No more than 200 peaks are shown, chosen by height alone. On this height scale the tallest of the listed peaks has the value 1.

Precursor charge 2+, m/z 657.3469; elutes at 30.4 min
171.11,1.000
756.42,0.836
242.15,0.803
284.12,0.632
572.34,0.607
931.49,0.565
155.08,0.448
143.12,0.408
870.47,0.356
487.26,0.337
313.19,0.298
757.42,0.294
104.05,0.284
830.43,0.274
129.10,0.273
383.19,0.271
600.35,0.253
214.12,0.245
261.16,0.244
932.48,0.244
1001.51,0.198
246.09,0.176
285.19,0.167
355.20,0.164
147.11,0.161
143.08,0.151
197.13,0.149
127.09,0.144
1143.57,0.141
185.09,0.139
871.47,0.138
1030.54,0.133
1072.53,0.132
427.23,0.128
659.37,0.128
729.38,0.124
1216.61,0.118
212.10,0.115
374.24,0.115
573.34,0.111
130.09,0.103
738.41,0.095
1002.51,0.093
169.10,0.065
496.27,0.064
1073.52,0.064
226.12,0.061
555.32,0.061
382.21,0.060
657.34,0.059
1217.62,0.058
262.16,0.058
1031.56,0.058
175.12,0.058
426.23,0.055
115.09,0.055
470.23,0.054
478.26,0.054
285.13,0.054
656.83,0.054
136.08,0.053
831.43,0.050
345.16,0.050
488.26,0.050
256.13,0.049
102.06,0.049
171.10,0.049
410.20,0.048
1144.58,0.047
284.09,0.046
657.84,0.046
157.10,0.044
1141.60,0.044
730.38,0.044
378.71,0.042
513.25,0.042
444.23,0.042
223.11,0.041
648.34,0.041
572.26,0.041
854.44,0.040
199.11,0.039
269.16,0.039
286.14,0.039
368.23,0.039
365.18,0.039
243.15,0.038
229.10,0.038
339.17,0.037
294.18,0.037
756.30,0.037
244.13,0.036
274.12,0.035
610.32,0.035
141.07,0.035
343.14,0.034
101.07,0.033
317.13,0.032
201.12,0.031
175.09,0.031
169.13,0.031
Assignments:
147.11,y1 +K
261.16,y2 +N
374.24,y3 +L
572.34,y5 +PT
659.37,y6 +S
756.42,y7 +P
378.71,y7^2
870.47,y8 +N
1001.51,y9 +M
1143.57,y11 +AA
171.11,b2 +VA
242.15,b3 +A
313.19,b4 +A
129.10,y1-H2O
130.09,y1-NH3
244.13,y2-NH3
555.32,y5-NH3
738.41,y7-H2O
427.23,y8-NH3^2
143.12,a2
285.19,a4
648.34,parent-H2O^2
657.34,parent^2
115.09,internal-AA-CO
143.08,internal-AA
157.10,internal-PS-CO
185.09,internal-PS
199.11,internal-PT
212.10,internal-NP
214.12,internal-AAA
246.09,internal-MN
274.12,internal-AAM
286.14,internal-SPT
317.13,internal-AMN
343.14,internal-MNP
345.16,internal-AAAM
383.19,internal-PSPT
426.23,internal-PTLN
496.27,internal-PSPTL
610.32,internal-PSPTLN
104.05,M immonium
262.16,y2 isotope
573.34,y5 isotope
757.42,y7 isotope
871.47,y8 isotope
1002.51,y9 isotope
1144.58,y11 isotope
Proposed peptide: VAAAMNPSPTLNK
Match probability: 99%
Modifications: none | Precursor error: -1.3 ppm | Share of listed intensity explained: 62% | Bond coverage: 10 of 12 | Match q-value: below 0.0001 | Observed mass: 1312.679 Da

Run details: This sample is of Phaeocystis antarctica origin. The study examines how the Antarctic haptophyte Phaeocystis antarctica responds to a matrix of iron and vitamin B12 conditions, testing whether it requires B12. Cultures were analysed by label-free shotgun proteomics with proteogenomics, which detected a B12-independent methionine synthase fusion protein (MetE-fusion). Protein digestion was performed with trypsin. MS/MS acquired on Q Exactive.